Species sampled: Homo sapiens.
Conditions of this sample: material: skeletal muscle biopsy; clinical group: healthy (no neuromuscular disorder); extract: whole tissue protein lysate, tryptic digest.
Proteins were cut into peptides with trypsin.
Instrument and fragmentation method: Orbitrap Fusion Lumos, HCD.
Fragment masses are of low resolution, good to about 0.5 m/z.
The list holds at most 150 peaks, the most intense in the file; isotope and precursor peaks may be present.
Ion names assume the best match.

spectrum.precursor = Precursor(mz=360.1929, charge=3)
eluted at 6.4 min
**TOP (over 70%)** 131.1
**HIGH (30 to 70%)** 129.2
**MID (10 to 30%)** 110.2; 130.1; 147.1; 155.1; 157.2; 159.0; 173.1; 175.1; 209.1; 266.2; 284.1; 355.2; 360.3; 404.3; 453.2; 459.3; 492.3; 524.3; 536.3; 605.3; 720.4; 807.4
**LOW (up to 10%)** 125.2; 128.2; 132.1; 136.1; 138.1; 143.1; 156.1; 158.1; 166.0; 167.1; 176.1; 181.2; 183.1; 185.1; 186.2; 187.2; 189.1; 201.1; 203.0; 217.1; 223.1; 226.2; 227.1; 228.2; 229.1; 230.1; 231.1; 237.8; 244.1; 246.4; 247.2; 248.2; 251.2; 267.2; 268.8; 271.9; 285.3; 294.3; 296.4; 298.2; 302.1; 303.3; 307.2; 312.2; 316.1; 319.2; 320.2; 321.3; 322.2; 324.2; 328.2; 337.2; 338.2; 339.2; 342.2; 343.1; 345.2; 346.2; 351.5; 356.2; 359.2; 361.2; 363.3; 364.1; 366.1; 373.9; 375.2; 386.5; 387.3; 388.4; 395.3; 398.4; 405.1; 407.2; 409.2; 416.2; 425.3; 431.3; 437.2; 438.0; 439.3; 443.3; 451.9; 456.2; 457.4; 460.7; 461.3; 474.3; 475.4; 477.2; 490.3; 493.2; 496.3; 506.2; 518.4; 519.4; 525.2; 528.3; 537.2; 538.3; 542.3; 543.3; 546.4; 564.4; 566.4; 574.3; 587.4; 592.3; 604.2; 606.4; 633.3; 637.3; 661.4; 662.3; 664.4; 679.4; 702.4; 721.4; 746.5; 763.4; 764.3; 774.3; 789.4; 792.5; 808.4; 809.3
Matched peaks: 175.1 [y1 +R]; 474.3 [y4 +PDS]; 492.3 [b4]; 605.3 [b5 +L]; 303.3 [b5(2+)]; 702.4 [b6 +P]; 453.2 [b8(2+) +DS]; 157.2 [y1-H2O]; 266.2 [a2]; 110.2 [imm. H]; 475.4 [y4 isotope]; 493.2 [b4 isotope]; 606.4 [b5 isotope]
Candidate sequences:
1. HRTPLPDSR, 0.55
Precursor neutral mass: 1077.557 Da